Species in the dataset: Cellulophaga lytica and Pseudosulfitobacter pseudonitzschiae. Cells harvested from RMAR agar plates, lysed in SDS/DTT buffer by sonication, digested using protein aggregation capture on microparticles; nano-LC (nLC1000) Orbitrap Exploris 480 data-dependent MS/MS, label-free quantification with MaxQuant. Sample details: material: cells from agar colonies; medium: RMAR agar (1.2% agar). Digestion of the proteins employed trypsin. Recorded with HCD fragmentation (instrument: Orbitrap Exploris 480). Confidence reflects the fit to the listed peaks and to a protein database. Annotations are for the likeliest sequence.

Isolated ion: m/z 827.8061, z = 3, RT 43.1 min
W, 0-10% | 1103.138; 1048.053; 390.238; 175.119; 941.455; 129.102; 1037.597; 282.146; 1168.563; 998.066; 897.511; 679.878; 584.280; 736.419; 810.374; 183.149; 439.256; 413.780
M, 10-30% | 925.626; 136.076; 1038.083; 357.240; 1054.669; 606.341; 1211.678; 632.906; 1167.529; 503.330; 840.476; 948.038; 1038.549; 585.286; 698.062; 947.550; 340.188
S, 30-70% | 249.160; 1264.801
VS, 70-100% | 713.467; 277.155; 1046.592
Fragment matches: 136.076 immonium Y, 175.119 y1+, 249.160 a2+, 277.155 b2+, 340.188 EPL internal, 357.240 y6++, 390.238 b3+, 413.780 y7++, 439.256 PLEV internal, 503.330 y4+, 632.906 y11++, 698.062 y19+++, 713.467 y6+, 840.476 y15++, 925.626 y8+, 947.550 y17++, 998.066 y18++, 1037.597 y19-H2O++, 1038.083 y19-NH3++, 1046.592 y19++, 1054.669 y9+, 1103.138 y20++, 1264.801 y11+
Putative IDs:
* YLIPTTLGDNEPLEVLPISIKR | very high
PTMs: none | Calculated mass: 2480.3890 Da | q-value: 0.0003 | From protein: Uroporphyrin-III C/tetrapyrrole (Corrin/Porphyrin) methyltransferase (Celly_0003, F0REP6) | Residues: 11-32 | Cleavage: one end was not made by the enzyme